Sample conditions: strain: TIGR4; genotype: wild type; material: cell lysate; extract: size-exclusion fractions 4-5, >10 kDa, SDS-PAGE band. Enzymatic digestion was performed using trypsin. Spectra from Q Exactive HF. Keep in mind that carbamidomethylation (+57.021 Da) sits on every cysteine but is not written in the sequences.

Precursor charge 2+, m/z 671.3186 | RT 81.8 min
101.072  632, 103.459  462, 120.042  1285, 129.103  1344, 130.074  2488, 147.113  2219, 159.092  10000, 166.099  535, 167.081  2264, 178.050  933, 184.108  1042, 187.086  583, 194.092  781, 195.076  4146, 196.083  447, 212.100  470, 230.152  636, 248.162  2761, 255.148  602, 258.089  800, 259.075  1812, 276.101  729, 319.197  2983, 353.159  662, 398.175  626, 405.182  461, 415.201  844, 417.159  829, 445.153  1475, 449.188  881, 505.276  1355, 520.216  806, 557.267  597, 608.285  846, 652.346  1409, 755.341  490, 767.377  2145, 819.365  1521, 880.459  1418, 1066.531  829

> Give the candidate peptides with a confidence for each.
{"QM[+15.9949]WLDFWATK": "secure"}

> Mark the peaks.
y1 at 147.113 | y2 at 248.162 | y3 at 319.197 | y4 at 505.276 | y5 at 652.346 | y6 at 767.377 | y7 at 880.459 | y8 at 1066.531 | b2 at 276.101 | y1-H2O at 129.103 | y2-H2O at 230.152 | b2-H2O at 258.089 | b2-NH3 at 259.075 | b3-NH3 at 445.153 | a1 at 101.072 | DFWA internal at 520.216 | immonium W at 159.092

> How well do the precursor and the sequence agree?
Referenced to the computed m/z of 671.3184, the error is +0.2 ppm.